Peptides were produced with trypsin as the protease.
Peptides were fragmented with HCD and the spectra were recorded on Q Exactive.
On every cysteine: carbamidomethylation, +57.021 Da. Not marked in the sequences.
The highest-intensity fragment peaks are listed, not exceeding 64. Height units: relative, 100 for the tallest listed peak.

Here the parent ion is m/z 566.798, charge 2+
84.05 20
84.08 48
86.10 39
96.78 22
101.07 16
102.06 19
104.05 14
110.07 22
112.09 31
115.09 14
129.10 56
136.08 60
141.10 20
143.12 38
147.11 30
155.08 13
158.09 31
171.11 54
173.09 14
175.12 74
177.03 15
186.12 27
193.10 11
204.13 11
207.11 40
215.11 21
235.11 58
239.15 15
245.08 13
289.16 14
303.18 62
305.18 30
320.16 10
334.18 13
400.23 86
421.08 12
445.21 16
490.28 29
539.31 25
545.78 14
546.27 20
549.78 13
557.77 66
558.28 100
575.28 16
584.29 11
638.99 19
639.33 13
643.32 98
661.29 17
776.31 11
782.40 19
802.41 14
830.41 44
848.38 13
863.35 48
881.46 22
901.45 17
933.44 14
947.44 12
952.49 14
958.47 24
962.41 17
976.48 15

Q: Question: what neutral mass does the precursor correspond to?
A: Taking the proton mass 1.00728 off the m/z and then multiplying by 2 gives 1131.581 Da.

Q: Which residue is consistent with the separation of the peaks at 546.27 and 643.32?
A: The difference is 97.05, which corresponds to proline (P), residue mass 97.05.

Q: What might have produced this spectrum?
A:
* YAVRPNEAGR	0.99

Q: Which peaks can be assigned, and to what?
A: immonium E-H2O at 84.05, immonium E at 102.06, immonium R-NH3 at 112.09, immonium Y at 136.08, int. AV-CO at 143.12, y1-NH3+ at 158.09, int. AV at 171.11, y1+ at 175.12, a2+ at 207.11, y2-NH3+ at 215.11, b2+ at 235.11, y3+ at 303.18, b3+ at 334.18, b4+ at 490.28, y5+ at 546.27, precursor-NH3++ at 558.28, y6+ at 643.32, y7-NH3+ at 782.40, b7+ at 830.41, y8-NH3+ at 881.46, b8+ at 901.45, y9-NH3+ at 952.49, b9+ at 958.47

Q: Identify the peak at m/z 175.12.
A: The ion y1+ accounts for m/z 175.12: the last residue (R), charge 1+.

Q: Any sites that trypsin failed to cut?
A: None present.

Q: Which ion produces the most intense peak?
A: m/z 558.28 corresponds to precursor-NH3++, i.e. the whole peptide after loss of ammonia.